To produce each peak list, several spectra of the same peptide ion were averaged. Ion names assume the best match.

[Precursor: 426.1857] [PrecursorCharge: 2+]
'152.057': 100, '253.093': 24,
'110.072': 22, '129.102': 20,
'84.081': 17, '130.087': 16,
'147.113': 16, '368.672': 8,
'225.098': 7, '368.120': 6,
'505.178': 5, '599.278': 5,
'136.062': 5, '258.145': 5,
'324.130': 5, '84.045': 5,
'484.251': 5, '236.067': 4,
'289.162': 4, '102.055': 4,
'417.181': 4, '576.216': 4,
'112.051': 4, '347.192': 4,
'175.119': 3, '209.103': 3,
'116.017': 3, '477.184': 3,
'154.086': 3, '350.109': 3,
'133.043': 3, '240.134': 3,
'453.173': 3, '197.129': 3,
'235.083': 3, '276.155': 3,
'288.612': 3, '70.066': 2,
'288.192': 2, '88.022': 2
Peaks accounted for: 147.113 [y_1+], 276.155 [y_2+], 347.192 [y_3+], 484.251 [y_4+], 599.278 [y_5+], 368.672 [y_6++], 253.093 [b_2+], 368.120 [b_3+], 505.178 [b_4+], 576.216 [b_5+], 288.612 [b_5++], 129.102 [y_1-H2O+], 130.087 [y_1-NH3+], 258.145 [y_2-H2O+], 235.083 [b_2-H2O+], 350.109 [b_3-H2O+], 225.098 [a_2+], 477.184 [a_4+], 417.181 [p-H2O++], 209.103 [internal HA], 324.130 [internal DHA], 453.173 [internal DHAE], 84.045 [immonium E-H2O], 84.081 [immonium K-NH3], 102.055 [immonium E], 110.072 [immonium H]
Proposed sequence: DHDHAEK
Est. probability: 99%
Modified residues: none
Calculated mass: 850.3569 Da
Cleavages seen: 6 of 6
Taxon: Escherichia coli
Order not fixed by the main ion series: none

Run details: The analysed material came from Escherichia coli. Dissociation method: HCD.